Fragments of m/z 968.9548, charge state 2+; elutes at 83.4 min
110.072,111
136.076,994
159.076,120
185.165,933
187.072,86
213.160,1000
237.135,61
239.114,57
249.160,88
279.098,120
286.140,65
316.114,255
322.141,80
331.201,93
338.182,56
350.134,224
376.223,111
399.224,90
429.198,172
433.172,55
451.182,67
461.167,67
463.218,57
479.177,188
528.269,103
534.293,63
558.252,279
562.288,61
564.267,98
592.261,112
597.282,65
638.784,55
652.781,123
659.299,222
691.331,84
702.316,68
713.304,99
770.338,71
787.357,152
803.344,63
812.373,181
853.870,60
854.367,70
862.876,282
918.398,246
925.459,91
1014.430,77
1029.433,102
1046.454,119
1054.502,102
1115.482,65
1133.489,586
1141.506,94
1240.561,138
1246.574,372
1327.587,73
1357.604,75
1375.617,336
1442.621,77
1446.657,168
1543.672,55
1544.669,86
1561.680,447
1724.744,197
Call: VLYDAELSQMQTHVSDT
Probability correct: 99%
Other possibilities: none close
Formula: C82H129N21O31S
Monoisotopic mass: 1935.8884 Da
Precursor mass error: +3.4 ppm
Matched intensity: 80%
From protein: Keratin, type II cytoskeletal 4 (KRT4, P19013)
Taxon: Homo sapiens
Precursor neutral mass: 1935.895 Da
Assignments: 558.252 (y5), 659.299 (y6), 787.357 (y7), 918.398 (y8), 1046.454 (y9), 1133.489 (y10), 1246.574 (y11), 1375.617 (y12), 1446.657 (y13), 1561.680 (y14), 1724.744 (y15), 862.876 (y15++), 213.160 (b2), 376.223 (b3), 562.288 (b5), 691.331 (b6), 770.338 (y7-NH3), 1029.433 (y9-NH3), 1115.482 (y10-H2O), 1357.604 (y12-H2O), 1543.672 (y14-H2O), 853.870 (y15-H2O++), 854.367 (y15-NH3++), 185.165 (a2), 534.293 (a5), 159.076 (internal DA-CO), 187.072 (internal DA), 237.135 (internal HV), 239.114 (internal TH), 279.098 (internal YD), 316.114 (internal DAE), 338.182 (internal THV), 350.134 (internal YDA), 429.198 (internal DAEL), 463.218 (internal LYDA), 479.177 (internal YDAE), 110.072 (immonium H), 136.076 (immonium Y), 1544.669 (y14-H2O iso1)

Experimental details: The sample was taken from Homo sapiens. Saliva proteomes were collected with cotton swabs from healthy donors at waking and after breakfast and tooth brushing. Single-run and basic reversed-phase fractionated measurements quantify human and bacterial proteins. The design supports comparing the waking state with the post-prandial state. Fragmentation type: HCD.